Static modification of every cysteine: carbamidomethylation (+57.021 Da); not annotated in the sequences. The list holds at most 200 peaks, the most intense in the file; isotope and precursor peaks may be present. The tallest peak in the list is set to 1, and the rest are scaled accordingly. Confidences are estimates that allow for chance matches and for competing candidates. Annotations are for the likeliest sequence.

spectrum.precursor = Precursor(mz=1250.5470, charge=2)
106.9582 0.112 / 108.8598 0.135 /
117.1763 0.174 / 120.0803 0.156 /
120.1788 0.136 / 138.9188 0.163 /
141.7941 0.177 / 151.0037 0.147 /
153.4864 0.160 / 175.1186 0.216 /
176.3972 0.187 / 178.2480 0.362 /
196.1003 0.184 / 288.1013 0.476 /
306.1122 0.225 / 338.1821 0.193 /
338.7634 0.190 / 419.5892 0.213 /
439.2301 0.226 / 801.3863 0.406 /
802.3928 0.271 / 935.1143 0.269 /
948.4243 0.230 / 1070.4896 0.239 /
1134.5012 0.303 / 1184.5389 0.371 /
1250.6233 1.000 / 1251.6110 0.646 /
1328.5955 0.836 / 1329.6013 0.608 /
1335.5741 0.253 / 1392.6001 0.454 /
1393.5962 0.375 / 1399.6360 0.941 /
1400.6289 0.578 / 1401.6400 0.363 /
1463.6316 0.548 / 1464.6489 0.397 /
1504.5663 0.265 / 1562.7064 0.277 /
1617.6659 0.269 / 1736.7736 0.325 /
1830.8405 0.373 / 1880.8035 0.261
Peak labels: [(120.0803, "F immonium"), (175.1186, "y1"), (288.1013, "b3-H2O"), (306.1122, "b3"), (338.1821, "y2"), (439.2301, "y3"), (801.3863, "y6"), (802.3928, "y6 13C"), (948.4243, "y7"), (1134.5012, "y8"), (1328.5955, "y11-CH4SO"), (1329.6013, "y11-CH4SO 13C"), (1335.5741, "y10"), (1392.6001, "y11"), (1393.5962, "y11 13C"), (1399.6360, "y12-CH4SO"), (1400.6289, "y12-CH4SO 13C"), (1401.6400, "y12-CH4SO 13C2"), (1463.6316, "y12"), (1562.7064, "y13"), (1736.7736, "y15"), (1830.8405, "y17-CH4SO")]
Ranked matches:
* SMSVNSGTSSVAGSNWM[Oxidation]FNTTYR (near certain)
Molecular formula: C104H158N30O38S2
Theoretical neutral mass: 2499.0795 Da
Share of listed intensity explained: 59%
Backbone bonds with an ion: 12 of 22
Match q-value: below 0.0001
Precursor neutral mass: 2499.079 Da
Order taken from the database: S1-S3, V4-T8, S14-N15, F18-T20

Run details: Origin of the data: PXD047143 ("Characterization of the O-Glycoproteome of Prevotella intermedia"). Sample from Prevotella intermedia ATCC 25611 = DSM 20706. Recorded for this sample: strain: ATCC 25611. Protease used: trypsin. Instrument = Orbitrap Fusion Lumos.